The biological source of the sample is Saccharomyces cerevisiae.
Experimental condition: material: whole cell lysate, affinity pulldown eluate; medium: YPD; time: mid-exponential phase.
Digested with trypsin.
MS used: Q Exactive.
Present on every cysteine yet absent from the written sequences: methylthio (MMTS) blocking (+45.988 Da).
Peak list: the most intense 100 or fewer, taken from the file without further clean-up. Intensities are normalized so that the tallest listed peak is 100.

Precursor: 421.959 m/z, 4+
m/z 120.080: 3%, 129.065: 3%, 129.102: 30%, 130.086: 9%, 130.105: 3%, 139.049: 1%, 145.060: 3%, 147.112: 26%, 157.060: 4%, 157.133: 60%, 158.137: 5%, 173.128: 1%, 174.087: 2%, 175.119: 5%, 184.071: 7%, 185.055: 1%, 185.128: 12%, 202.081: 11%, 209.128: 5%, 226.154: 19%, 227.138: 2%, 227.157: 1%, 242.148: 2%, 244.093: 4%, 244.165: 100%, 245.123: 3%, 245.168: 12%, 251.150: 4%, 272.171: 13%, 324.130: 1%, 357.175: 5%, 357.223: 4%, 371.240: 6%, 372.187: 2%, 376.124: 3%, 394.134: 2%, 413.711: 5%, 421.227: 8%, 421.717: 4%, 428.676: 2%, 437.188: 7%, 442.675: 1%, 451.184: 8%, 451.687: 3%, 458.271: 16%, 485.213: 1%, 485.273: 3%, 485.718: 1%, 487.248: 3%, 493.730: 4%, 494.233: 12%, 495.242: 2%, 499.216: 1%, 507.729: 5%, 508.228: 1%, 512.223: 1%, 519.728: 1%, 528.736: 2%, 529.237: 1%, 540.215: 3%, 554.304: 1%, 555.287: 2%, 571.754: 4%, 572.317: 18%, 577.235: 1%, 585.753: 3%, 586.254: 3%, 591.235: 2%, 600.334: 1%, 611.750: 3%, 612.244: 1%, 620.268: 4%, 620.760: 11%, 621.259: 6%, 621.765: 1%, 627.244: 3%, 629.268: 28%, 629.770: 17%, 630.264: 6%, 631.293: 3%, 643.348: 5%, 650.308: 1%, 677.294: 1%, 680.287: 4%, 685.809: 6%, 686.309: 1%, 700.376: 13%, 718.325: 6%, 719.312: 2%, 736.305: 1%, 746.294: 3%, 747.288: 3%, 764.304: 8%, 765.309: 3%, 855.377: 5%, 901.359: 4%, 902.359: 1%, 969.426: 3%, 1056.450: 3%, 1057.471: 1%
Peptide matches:
1) ALSNSNHSHHLQDPK (0.90)
PTMs: none
Theoretical neutral mass: 1683.8077 Da
Intensity explained: 46%
From protein: Translation initiation factor eIF2B subunit gamma (GCD1, P09032)
Location: 125-139
Observed mass: 1683.807 Da
Residues the ladder does not order: A1-L2, S3-N4, S5-H10, Q12-D13
Identified fragments: 147.11 is y1 +K, 244.17 is y2 +P, 487.25 is y4 +QD, 600.33 is y5 +L, 650.31 is y11++, 185.13 is b2 +AL, 129.10 is y1-H2O, 130.09 is y1-NH3, 226.15 is y2-H2O, 227.14 is y2-NH3, 157.13 is a2, 357.18 is internal-LQD, 494.23 is internal-HLQD, 499.22 is internal-HSHH, 130.11 is y1-H2O isotope, 158.14 is a2 isotope, 227.16 is y2-H2O isotope, 245.17 is y2 isotope, 495.24 is internal-HLQD isotope
Apparently also in the isolation window: GSGANSVPR/2 at m/z 422.72, with 145.06 is b2, 175.12 is y1, 202.08 is b3, 272.17 is y2, 371.24 is y3, 458.27 is y4, 572.32 is y5, 643.35 is y6, 700.38 is y7